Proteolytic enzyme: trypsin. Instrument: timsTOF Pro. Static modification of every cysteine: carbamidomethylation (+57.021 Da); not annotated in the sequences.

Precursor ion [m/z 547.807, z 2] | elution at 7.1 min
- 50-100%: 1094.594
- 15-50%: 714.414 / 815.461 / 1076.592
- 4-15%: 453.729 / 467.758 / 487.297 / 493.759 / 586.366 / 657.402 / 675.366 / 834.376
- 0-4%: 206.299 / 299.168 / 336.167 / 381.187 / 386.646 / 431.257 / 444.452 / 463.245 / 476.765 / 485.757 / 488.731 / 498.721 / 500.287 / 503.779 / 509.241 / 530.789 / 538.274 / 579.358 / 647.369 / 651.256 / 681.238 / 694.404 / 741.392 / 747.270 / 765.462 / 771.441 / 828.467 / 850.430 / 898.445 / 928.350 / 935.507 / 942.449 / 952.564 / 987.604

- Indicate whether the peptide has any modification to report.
  Modifications to report: none.

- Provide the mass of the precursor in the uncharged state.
  1093.599 Da [(m/z − 1.00728) × 2].

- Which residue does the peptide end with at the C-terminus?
  It is arginine (R).

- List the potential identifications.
  AAHTGAVAIAGR
Chance of being right: 99%

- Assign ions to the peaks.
  int(GAVA) (299.168), b(4) (381.187), y(10)-H2O++ (467.758), y(10)++ (476.765), y(5) (487.297), y(11)-NH3++ (503.779), b(6) (509.241), y(6) (586.366), y(7) (657.402), y(8) (714.414), y(9) (815.461), y(10)-NH3 (935.507), precursor (1094.594)